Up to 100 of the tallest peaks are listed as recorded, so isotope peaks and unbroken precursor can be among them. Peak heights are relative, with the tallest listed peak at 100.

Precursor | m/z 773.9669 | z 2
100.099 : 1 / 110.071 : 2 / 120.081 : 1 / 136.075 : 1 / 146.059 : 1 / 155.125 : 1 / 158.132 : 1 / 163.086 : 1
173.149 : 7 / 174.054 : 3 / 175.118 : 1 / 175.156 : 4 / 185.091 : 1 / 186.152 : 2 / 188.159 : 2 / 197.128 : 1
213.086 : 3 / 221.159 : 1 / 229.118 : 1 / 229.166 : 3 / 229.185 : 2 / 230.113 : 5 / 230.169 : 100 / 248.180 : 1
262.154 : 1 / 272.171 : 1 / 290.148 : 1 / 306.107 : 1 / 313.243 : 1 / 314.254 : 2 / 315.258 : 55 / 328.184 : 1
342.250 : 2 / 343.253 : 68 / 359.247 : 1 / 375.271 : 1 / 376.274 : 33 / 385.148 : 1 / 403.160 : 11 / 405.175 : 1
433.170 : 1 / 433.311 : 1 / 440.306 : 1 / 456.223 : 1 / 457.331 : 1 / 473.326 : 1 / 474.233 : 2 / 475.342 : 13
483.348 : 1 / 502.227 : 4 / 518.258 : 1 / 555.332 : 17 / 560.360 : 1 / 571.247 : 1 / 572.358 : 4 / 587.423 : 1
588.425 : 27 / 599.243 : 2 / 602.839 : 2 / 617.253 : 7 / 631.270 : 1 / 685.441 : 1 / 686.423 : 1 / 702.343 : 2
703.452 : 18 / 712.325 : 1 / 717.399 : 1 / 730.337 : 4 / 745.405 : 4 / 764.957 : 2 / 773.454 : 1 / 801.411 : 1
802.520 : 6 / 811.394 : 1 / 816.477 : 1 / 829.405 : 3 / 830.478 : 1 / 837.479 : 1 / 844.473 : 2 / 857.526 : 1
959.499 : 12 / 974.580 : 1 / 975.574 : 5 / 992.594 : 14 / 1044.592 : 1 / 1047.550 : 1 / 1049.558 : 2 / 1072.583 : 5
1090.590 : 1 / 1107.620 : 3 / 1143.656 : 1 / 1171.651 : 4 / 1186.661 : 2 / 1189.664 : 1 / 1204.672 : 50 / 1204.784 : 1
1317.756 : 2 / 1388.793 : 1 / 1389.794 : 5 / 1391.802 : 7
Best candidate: [TMT6plex]-IPDW[Trp->Kynurenin]VDLVK[TMT6plex]
Estimated confidence: 90%
PTMs: a TMT 6/10/11-plex tag on the N-terminus, oxidation to kynurenine on W4 and a TMT 6/10/11-plex tag on K9 | Formula: C67[13C]8H121N13[15N]2O19 | Calculated mass: 1545.9172 Da | Explained intensity: 84% | Protein's organism: Nematostella vectensis | Observed mass: 1545.919 Da
Matched peaks:
mz,ion
185.091,internal-PD-CO
213.086,internal-PD
229.118,internal-DL
230.169,whole tag
262.154,internal-W[Trp->Kynurenin]V-CO
290.148,internal-W[Trp->Kynurenin]V
306.107,internal-DW[Trp->Kynurenin]
315.258,a1
328.184,internal-VDL
343.253,b1
359.247,y1-NH3
376.274,y1
403.160,internal-PDW[Trp->Kynurenin]
405.175,internal-DW[Trp->Kynurenin]V
440.306,b2
457.331,y2-H2O
475.342,y2
502.227,internal-PDW[Trp->Kynurenin]V
518.258,internal-W[Trp->Kynurenin]VDL
555.332,b3
588.425,y3
602.839,y8^2+
617.253,internal-PDW[Trp->Kynurenin]VD
685.441,y4-H2O
686.423,y4-NH3
703.452,y4
730.337,internal-PDW[Trp->Kynurenin]VDL
745.405,b4
764.957,prec-H2O^2+
802.520,y5
816.477,a5
844.473,b5
959.499,b6
974.580,y6-H2O
975.574,y6-NH3
992.594,y6
1044.592,a7
1072.583,b7
1090.590,y7-NH3
1107.620,y7
1143.656,a8
1171.651,b8
1186.661,y8-H2O
1204.672,y8

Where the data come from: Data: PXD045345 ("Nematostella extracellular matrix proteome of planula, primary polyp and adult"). Sample from Nematostella vectensis. Conditions of this sample: material: decellularized mesoglea (extracellular matrix). Proteins were cut into peptides with trypsin. The measurements were made on Q Exactive.